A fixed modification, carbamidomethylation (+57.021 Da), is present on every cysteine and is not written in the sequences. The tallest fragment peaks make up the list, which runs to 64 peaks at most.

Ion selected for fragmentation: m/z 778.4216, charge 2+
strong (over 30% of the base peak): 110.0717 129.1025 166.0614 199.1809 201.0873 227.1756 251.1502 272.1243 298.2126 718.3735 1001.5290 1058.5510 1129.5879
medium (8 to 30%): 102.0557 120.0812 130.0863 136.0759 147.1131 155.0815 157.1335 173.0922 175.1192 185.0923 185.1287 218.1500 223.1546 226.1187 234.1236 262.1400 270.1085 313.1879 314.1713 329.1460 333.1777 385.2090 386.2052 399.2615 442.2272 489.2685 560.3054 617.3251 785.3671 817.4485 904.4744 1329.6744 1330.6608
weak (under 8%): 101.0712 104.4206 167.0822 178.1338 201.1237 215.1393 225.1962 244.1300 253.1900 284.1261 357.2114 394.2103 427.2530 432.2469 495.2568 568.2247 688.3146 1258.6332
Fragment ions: 147.1131: y1, 262.1400: y2, 333.1777: y3, 432.2469: y4, 489.2685: y5, 560.3054: y6, 617.3251: y7, 718.3735: y8, 817.4485: y9, 904.4744: y10, 1001.5290: y11, 1058.5510: y12, 1129.5879: y13, 1258.6332: y14, 1329.6744: y15, 227.1756: b2, 298.2126: b3, 427.2530: b4, 129.1025: y1-H2O, 130.0863: y1-NH3, 244.1300: y2-H2O, 199.1809: a2, 399.2615: a4, 155.0815: int GP, 157.1335: int LA-CO, 167.0822: int PS-H2O, 173.0922: int AE-CO, 185.0923: int PS, 185.1287: int LA, 201.0873: int AE, 201.1237: int VT, 226.1187: int AGP, 272.1243: int AEA, 314.1713: int LAE, 329.1460: int AEAG, 385.2090: int LAEA, 442.2272: int PSVTG, 102.0557: imm E
Proposed peptide: ILAEAGPSVTGAGVADK (0.99)
Mods: none
Formula: C67H114N18O24
Theoretical neutral mass: 1554.8253 Da
Precursor mass error: +2.1 ppm
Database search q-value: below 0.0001
From protein: Transcriptional regulator, IclR family, C-terminal domain protein (L490_2572, A0ABR4RDB6)
Taxon: Bordetella bronchiseptica

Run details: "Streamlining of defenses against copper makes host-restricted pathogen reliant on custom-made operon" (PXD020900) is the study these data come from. The sample is from Bordetella bronchiseptica. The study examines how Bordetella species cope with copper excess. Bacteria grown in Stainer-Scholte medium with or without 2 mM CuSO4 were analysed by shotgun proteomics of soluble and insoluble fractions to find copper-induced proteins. Digestion was done with trypsin. Instrument of acquisition: Q Exactive.